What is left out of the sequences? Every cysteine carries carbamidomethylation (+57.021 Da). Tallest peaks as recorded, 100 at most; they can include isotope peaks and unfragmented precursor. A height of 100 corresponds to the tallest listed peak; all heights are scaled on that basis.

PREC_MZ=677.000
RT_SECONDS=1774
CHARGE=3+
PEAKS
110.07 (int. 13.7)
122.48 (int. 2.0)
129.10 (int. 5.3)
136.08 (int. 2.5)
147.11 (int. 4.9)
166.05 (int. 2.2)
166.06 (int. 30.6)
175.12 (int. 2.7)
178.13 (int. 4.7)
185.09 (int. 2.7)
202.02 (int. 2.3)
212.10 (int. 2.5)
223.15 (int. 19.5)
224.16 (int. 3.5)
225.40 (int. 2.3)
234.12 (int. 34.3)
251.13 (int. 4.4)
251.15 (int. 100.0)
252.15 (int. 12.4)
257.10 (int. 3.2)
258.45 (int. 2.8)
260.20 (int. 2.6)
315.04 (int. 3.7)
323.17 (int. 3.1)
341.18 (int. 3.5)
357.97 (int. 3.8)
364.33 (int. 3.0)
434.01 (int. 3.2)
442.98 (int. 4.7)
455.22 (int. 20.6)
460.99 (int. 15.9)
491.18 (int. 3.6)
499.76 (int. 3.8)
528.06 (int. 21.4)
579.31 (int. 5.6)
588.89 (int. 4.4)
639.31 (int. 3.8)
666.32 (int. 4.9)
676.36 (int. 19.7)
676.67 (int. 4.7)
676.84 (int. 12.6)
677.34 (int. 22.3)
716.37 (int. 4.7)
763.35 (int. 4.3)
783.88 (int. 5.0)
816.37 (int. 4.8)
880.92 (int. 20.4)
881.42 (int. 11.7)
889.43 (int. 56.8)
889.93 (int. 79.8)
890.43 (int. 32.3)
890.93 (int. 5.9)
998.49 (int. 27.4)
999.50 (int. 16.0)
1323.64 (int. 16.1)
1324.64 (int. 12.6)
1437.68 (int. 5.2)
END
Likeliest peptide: LHPDKN[Deamidated]PNNPNAHGDFLK
Probability: 75%
Other possibilities: LHPDKNPNN[Deamidated]PNAHGDFLK - 5%; none of these - 20%
The peaks do not settle the modification site.
Fragment matches (best match): 110.07 imm. H; 129.10 y1-H2O; 147.11 y1; 212.10 PN internal; 223.15 a2; 224.16 a2 iso1; 251.15 b2; 252.15 b2 iso1; 260.20 y2; 341.18 PDK internal; 455.22 KN[Deamidated]PN internal; 499.76 y9^2; 579.31 y5; 716.37 y6; 783.88 y14^2; 880.92 y16-H2O^2; 881.42 y16-H2O^2 iso1; 889.93 y16^2; 890.43 y16^2 iso1; 890.93 y16^2 iso2; 998.49 y9; 999.50 y9 iso1; 1323.64 y12; 1324.64 y12 iso1

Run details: The sample was prepared from Homo sapiens. The proteins had been digested by trypsin. Acquired with HCD fragmentation.